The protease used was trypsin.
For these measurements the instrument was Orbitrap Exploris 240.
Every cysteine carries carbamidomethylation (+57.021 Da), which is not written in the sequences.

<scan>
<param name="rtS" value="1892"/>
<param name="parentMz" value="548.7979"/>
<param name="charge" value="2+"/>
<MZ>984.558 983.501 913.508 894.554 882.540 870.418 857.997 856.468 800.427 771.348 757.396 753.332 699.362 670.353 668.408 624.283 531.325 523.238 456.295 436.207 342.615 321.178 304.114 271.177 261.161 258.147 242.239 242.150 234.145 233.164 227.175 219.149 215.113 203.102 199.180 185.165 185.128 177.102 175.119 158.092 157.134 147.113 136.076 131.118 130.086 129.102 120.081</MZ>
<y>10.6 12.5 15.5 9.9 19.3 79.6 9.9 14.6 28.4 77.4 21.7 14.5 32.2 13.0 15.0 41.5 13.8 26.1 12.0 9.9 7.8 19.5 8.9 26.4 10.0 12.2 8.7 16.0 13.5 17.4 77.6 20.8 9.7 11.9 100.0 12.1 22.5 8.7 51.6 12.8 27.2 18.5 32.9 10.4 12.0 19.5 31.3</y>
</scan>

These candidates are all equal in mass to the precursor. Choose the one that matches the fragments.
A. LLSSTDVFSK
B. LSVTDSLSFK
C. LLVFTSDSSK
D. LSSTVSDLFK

Option C, LLVFTSDSSK.

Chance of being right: 0.99
Labelled peaks: [(199.180, "a2"), (870.418, "y8"), (227.175, "b2"), (771.348, "y7"), (624.283, "y6"), (120.081, "imm(F)"), (523.238, "y5"), (129.102, "y1-H2O"), (321.178, "y3"), (147.113, "y1"), (753.332, "y7-H2O"), (234.145, "y2"), (983.501, "y9"), (130.086, "y1-NH3"), (436.207, "y4"), (304.114, "int. TSD")]